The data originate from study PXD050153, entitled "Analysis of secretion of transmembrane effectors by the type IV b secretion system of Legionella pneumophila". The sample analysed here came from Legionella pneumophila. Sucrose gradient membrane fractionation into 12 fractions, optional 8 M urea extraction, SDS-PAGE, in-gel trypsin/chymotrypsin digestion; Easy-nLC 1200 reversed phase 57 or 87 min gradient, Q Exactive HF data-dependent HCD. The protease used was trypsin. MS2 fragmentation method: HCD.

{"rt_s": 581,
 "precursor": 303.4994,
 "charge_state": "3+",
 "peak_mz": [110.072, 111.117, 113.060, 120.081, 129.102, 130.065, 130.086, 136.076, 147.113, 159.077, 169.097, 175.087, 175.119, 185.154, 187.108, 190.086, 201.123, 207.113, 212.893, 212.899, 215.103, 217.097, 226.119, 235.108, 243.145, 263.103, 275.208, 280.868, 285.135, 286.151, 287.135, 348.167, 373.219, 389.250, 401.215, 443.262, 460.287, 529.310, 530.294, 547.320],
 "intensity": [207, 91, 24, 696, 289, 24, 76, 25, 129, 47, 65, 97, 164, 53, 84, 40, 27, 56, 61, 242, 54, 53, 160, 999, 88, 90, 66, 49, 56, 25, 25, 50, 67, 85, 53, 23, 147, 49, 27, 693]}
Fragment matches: 147.113 [y1 +K]; 275.208 [y2 +K]; 389.250 [y3 +N]; 460.287 [y4 +A]; 547.320 [y5 +S]; 215.103 [b2 +VD]; 129.102 [y1-H2O]; 130.086 [y1-NH3]; 443.262 [y4-NH3]; 529.310 [y5-H2O]; 530.294 [y5-NH3]; 187.108 [a2]; 401.215 [int SANK]; 120.081 [F immonium]
Candidates: {"VDFSANKK": "99%"}
Calculated monoisotopic mass: 907.4763 Da; Error: +0.0 ppm; Share of listed intensity explained: 46%; Bonds covered: 6 of 7; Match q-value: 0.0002; Observed mass: 907.476 Da; Specificity: one end was not made by the enzyme; Order not fixed by the main ion series: V1-D2